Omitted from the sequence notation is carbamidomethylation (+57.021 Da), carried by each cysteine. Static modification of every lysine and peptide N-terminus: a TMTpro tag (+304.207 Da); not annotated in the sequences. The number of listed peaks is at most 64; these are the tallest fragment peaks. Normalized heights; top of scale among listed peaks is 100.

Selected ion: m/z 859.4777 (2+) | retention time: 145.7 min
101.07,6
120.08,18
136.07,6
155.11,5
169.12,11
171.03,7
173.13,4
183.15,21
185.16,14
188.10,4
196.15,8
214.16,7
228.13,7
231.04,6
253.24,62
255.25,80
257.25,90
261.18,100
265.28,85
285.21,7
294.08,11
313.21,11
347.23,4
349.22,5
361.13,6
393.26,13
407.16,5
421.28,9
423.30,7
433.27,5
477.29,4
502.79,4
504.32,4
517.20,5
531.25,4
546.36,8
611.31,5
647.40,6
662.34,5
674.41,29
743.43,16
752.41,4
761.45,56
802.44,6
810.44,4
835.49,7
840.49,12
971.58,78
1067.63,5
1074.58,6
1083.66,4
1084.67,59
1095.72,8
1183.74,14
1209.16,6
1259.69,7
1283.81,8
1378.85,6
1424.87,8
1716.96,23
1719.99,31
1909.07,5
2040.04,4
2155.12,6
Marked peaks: y2 294.08, y3 407.16, b1 433.27, b2 546.36, b3 674.41, b4 761.45, b6 971.58, b7 1084.67, b8 1183.74, b10 1424.87, y4-H2O 517.20, b4-H2O 743.43, b5-H2O 840.49, b7-NH3 1067.63, internal PLIV 423.30, Imm-Q 101.07
Rank 1: QLQSPLIVQLCD, probability 99%
Mods: only the fixed ones
Molecular formula: C69[13C]7H129N17[15N]2O23S
Calculated monoisotopic mass: 1716.9405 Da
Precursor error: +0.2 ppm
Explained intensity: 30%
Cleavages seen: 9 of 11
Observed mass: 1716.941 Da
Cleavage: one end was not made by the enzyme

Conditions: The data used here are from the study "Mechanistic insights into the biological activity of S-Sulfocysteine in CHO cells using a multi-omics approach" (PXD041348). The sample analysed here came from Cricetulus griseus. Sample conditions: run type: fraction series; strain: CHO-K1 GS; material: cells; extract: tryptic peptides, high pH reversed-phase fraction; fraction: fraction 3. Enzymatic digestion was performed using trypsin. Measured on timsTOF Pro.